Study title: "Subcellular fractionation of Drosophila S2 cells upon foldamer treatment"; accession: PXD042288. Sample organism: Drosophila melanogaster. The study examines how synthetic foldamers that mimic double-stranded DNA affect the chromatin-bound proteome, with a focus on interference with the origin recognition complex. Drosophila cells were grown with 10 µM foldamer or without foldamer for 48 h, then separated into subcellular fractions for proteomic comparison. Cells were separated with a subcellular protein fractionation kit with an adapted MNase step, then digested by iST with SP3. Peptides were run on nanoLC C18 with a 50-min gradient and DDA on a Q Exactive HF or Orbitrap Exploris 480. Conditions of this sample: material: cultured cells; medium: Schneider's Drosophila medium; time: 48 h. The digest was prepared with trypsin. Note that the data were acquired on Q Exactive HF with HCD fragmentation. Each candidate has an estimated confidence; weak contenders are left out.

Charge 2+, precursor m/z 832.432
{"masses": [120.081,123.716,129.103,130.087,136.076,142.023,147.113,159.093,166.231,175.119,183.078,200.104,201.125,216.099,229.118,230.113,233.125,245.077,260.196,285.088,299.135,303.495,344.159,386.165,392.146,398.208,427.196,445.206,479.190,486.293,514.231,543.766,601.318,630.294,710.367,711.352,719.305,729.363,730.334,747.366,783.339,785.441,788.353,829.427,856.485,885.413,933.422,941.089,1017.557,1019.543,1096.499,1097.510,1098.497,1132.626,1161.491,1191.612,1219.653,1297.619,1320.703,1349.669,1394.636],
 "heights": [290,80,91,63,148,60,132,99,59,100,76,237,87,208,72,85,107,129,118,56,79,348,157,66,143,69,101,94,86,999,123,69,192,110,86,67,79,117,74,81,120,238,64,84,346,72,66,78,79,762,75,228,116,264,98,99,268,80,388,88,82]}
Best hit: SGAQTSIYAALDPELK
Confidence: 0.99
Elemental formula: C73H118N18O26
Monoisotopic mass: 1662.8465 Da
Explained intensity: 57%
Bonds covered: 11 of 15
Neutral mass: 1662.849 Da
Residues the ladder does not order: S1-A3, A10-L11, P13-E14
Peak annotations: y4 at 486.293, y9 at 1019.543, y12 at 1320.703, y8 at 856.485, y11 at 1219.653, y10 at 1132.626, y7 at 785.441, int. AQ at 200.104, b3 at 216.099, y5 at 601.318, b4 at 344.159, imm. Y at 136.076, y1 at 147.113, b6-H2O at 514.231, y2 at 260.196, b5-H2O at 427.196, b5 at 445.206, y1-H2O at 129.103, int. SI at 201.125, int. QT at 230.113, int. LD at 229.118, b10-NH3 at 933.422, y1-NH3 at 130.087